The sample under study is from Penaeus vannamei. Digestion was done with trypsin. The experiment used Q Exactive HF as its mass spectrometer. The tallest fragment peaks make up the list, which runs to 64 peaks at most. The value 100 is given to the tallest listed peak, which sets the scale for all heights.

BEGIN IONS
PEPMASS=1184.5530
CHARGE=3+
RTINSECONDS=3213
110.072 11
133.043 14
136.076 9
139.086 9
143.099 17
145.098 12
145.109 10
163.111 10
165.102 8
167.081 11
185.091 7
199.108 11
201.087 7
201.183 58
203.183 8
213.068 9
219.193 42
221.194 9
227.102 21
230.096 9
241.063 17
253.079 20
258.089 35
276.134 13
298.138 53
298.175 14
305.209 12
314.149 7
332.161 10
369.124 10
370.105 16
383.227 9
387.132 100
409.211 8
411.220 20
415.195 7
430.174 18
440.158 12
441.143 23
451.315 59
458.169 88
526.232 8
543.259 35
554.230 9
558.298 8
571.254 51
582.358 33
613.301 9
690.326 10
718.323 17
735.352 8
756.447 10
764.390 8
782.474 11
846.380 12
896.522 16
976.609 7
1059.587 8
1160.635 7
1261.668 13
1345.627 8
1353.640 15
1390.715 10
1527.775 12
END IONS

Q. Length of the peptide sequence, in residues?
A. Length: 28 residues.

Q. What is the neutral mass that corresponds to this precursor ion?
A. That works out to 3550.637 Da: (m/z − 1.00728) × 3.

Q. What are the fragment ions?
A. immonium H (110.072); a1 (133.043); immonium Y (136.076); int(PS-18) (167.081); int(PS) (185.091); int(PE-28) (199.108); int(EA) (201.087); int(PE) (227.102); a2 (230.096); b2 (258.089); int(FQ) (276.134); int(PEA) (298.138); tag ion (305.209); int(PSF-18) (314.149); int(PSF) (332.161); b3-18 (369.124); y4-17^2 (383.227); b3 (387.132); int(PEAL) (411.220); a4 (430.174); b4-18 (440.158); y1 (451.315); b4 (458.169); a5 (543.259); b5 (571.254); y2 (582.358); a6 (690.326); b6 (718.323); y10^2 (764.390); y4 (782.474); b7 (846.380); y5 (896.522); y6 (1059.587); y7 (1160.635); y8 (1261.668); y21^2 (1353.640); y9 (1390.715); y10 (1527.775)

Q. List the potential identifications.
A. C[Carbamidomethyl]PEALFQPSFLGMESC[Carbamidomethyl]GIHETTYNSIMK[iTRAQ8plex] - very strong, 99%

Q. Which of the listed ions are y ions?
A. y1, y2, y4, y5, y6, y7, y8, y9, y10 and y21.